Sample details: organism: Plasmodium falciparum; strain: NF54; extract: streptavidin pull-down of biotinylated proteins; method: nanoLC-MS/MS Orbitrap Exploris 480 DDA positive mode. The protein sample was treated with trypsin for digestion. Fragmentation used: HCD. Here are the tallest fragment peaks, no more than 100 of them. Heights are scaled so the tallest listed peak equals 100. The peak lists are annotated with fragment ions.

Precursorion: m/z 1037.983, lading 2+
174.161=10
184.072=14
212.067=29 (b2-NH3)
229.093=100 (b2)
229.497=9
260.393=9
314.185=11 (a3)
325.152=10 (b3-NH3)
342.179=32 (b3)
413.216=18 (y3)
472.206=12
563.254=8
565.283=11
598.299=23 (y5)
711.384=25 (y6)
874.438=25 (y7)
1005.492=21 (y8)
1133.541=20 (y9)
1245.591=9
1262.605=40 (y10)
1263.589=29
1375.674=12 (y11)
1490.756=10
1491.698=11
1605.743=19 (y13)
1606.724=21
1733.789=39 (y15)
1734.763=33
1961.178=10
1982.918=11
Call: NNIGADDIEQMYLNAHEK (secure)
Modifications: none
Chemical formula: C87H135N25O32S
Explained intensity: 67%
Cleavages seen: 11 of 17
Observed mass: 2073.951 Da
Residues the ladder does not order: G4-A5, N14-A15, H16-K18